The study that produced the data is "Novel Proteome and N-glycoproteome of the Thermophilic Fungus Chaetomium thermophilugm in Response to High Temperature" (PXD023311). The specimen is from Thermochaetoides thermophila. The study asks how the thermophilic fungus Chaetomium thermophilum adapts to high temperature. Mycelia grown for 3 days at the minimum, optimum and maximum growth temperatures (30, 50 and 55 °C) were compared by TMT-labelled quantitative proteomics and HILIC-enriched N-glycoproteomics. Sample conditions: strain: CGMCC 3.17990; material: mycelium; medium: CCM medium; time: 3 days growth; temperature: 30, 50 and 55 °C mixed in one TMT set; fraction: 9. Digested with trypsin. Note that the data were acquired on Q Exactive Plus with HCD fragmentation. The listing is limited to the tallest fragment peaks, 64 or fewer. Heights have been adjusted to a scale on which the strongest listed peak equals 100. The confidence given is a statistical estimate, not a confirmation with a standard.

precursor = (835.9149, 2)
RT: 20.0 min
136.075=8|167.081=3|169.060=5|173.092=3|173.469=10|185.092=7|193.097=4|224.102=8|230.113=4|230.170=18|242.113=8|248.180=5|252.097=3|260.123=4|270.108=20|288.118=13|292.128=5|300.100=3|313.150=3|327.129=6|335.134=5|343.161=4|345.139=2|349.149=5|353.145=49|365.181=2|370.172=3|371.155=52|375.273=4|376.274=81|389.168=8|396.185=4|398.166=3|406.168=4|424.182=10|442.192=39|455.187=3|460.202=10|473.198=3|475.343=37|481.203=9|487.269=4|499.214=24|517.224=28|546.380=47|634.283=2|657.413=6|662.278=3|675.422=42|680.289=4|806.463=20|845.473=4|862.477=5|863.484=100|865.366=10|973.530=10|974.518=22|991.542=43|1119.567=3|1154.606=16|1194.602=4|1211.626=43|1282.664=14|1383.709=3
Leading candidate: [+42.0106]-SGTTAGYQGMEAVK[+229.1629]
Confidence in the match: 99%
Modified residues: acetylation on the N-terminus and a TMT 6/10/11-plex tag on K14
Molecular formula: C68[13C]4H116N17[15N]O25S
Theoretical neutral mass: 1669.8184 Da
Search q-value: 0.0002
From protein: Uncharacterized protein (CTHT_0069290, G0SHA3)
Species: Chaetomium thermophilum
Precursor neutral mass: 1669.815 Da
Matched peaks: 136.08 immonium Y, 169.06 b(2)-H2O, 173.09 internal TA, 230.11 internal TAG, 230.17 intact tag, 260.12 a(3), 270.11 b(3)-H2O, 288.12 b(3), 292.13 internal YQ, 349.15 internal GYQ, 371.16 b(4)-H2O, 376.27 y(1), 389.17 b(4), 406.17 internal GYQG, 442.19 b(5)-H2O, 460.20 b(5), 475.34 y(2), 487.27 y(7)-H2O(2+), 499.21 b(6)-H2O, 517.22 b(6), 546.38 y(3), 657.41 y(4)-H2O, 662.28 b(7)-H2O, 675.42 y(4), 680.29 b(7), 806.46 y(5), 845.47 y(6)-H2O, 863.48 y(6), 865.37 b(9), 973.53 y(7)-H2O, 974.52 y(7)-NH3, 991.54 y(7), 1154.61 y(8), 1194.60 y(9)-NH3, 1211.63 y(9), 1282.66 y(10), 1383.71 y(11)